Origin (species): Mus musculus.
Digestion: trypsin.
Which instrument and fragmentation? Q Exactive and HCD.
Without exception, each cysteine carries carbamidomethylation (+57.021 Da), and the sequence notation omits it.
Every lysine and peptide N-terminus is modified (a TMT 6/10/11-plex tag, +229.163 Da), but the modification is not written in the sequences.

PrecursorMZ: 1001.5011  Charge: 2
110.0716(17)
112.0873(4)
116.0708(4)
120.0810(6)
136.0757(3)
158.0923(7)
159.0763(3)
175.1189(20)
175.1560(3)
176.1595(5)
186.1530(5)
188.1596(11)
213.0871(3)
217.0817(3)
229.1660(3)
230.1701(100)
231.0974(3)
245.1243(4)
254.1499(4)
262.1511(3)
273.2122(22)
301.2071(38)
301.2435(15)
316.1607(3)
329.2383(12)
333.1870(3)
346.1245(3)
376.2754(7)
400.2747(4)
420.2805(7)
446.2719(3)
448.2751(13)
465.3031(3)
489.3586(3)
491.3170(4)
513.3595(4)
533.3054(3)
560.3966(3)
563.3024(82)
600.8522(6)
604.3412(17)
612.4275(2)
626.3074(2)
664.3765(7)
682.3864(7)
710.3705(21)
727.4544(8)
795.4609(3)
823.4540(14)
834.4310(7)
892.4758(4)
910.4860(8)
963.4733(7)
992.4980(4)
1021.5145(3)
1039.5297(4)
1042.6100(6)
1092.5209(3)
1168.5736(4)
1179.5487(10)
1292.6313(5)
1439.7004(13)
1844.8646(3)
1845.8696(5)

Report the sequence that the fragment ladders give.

The precursor m/z of 1001.5011 at charge 2+ translates to a neutral mass of 2000.988 Da.

y series, C-terminal end first, starting from the mass of water plus a proton (19.018):
y1 175.1189: +156.1011 = R
y2 262.1511: +87.0322 = S
y3 333.1870: +71.0359 = A
y4 446.2719: +113.0849 = L/I
y5 533.3054: +87.0335 = S
y6 604.3412: +71.0358 = A
y8 834.4310: +230.0898 = a mass that would fit E + T, or M + V
y9 963.4733: +129.0423 = E
y10 1092.5209: +129.0476 = E
y11 1179.5487: +87.0278 = S
y12 1292.6313: +113.0826 = L/I
y13 1439.7004: +147.0691 = F
Mass difference, last y ion to MH+: 562.29 = a mass that would fit F + W, or M(+15.99) + W, after taking off the terminal +229.16

b ions in order from the N-terminus, measured from a proton (1.007):
b1 301.2071: +300.1998 = A with the terminal +229.16
b2 448.2751: +147.0680 = F
b3 563.3024: +115.0273 = D
b4 710.3705: +147.0681 = F
b5 823.4540: +113.0835 = L/I
b6 910.4860: +87.0320 = S
b7 1039.5297: +129.0437 = E
b8 1168.5736: +129.0439 = E

That gives AFDFLSEE{230.0898}ASLASR; these steps do not settle the rest. Leu and Ile weigh the same, so both are written L.

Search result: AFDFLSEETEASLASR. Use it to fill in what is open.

- TE: calculated 230.090, observed 230.0898
Calculated mass 2000.989 Da; observed 2000.988 Da.

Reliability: secure, 99%
Explained peaks:
ion	m/z
imm R-NH3	112.0873
imm F	120.0810
y1-NH3	158.0923
internal-AS	159.0763
y1	175.1189
internal-ET-H2O	213.0871
internal-SE	217.0817
whole tag	230.1701
internal-ET	231.0974
y2-NH3	245.1243
y2	262.1511
a1	273.2122
b1	301.2071
y3-NH3	316.1607
y3	333.1870
internal-SEE	346.1245
a2	420.2805
y4	446.2719
b2	448.2751
y5	533.3054
b3	563.3024
y6	604.3412
b4	710.3705
a5	795.4609
b5	823.4540
y8	834.4310
b6-H2O	892.4758
b6	910.4860
y9	963.4733
prec-H2O(2+)	992.4980
b7-H2O	1021.5145
b7	1039.5297
y10	1092.5209
b8	1168.5736
y11	1179.5487
y12	1292.6313
y13	1439.7004